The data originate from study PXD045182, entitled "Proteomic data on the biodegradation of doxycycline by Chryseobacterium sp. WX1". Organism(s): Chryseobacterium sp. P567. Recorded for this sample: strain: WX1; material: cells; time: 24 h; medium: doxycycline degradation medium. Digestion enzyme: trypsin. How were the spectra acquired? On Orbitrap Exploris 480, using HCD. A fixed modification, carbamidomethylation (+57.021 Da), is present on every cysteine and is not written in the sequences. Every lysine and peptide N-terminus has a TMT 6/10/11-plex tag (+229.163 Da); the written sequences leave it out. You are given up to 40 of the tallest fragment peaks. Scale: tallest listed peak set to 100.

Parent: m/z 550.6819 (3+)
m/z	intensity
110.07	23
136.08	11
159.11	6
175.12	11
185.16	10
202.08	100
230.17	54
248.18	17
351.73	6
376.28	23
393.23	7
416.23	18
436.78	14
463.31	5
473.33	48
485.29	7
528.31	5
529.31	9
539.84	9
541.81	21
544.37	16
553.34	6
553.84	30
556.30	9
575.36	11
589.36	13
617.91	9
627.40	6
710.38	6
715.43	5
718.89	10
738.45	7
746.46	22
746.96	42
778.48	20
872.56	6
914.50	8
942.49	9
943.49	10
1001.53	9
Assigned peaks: 110.07: H immonium, 230.17: cleaved tag, 376.28: y1, 416.23: b2, 436.78: b4 2+, 473.33: y2, 544.37: y3, 553.84: b6 2+, 589.36: b7 2+, 617.91: y7 2+, 778.48: y5, 872.56: b4
Best match: ADVKPHAPK (firm, 99%)
Mods: only the fixed ones
Calculated monoisotopic mass: 1649.0233 Da
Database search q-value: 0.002
Measured neutral mass: 1649.024 Da